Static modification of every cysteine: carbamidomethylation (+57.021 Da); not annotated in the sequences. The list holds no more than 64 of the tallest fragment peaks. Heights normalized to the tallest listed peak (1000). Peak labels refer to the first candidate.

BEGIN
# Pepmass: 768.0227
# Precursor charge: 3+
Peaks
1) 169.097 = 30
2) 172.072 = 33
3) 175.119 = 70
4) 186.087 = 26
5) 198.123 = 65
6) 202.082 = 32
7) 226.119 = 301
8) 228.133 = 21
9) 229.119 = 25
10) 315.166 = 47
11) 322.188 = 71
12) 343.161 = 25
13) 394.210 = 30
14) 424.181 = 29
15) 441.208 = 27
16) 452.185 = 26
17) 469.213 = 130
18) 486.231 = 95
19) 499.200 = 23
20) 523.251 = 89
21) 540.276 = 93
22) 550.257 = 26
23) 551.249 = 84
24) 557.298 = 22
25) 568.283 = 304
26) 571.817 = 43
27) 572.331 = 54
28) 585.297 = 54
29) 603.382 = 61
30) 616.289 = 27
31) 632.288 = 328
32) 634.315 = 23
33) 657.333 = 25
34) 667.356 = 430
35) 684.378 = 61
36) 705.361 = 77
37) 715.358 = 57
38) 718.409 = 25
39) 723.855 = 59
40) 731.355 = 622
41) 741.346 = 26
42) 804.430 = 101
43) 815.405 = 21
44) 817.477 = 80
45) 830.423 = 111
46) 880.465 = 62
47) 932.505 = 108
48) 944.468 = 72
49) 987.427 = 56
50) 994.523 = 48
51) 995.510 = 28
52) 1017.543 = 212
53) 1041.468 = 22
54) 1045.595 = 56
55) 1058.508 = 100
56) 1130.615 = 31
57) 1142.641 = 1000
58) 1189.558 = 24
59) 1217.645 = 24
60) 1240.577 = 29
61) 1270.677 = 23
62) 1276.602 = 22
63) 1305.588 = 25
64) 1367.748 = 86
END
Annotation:
y1+ +R	175.119
y2+ +F	322.188
y4+ +YM(+15.99)	632.288
y5+ +V	731.355
y6+ +V	830.423
y7+ +N	944.468
y8+ +N	1058.508
y9+ +M	1189.558
b2+ +GN	172.072
b5+ +SNL	486.231
b6+ +V	585.297
y5-CH4SO+	667.356
y7-CH4SO+	880.465
y10-CH4SO+	1240.577
internal-SNL	315.166
internal-VEN	343.161
Likeliest peptide: GNSNLVVENADMNNVVYM(+15.99)FR (very high)
PTMs: oxidation on M18
Chemical formula: C97H152N28O33S2
Calculated mass: 2301.0518 Da
Precursor mass error: -2.4 ppm
Cleavages seen: 11 of 19
Protein's organism: Trichoplusia ni
Precursor neutral mass: 2301.046 Da

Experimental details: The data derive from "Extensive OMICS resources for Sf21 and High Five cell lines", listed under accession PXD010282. Species in the dataset: Spodoptera frugiperda and Trichoplusia ni. Conditions of this sample: strain: High Five; material: cells; extract: tryptic peptides, high pH reversed-phase prefractionated; method: MaxQuant Andromeda peak list, HCD FTMS. The proteins were cleaved with trypsin. The peak lists were processed by MaxQuant, which moves fragments of known charge to their 1+ m/z.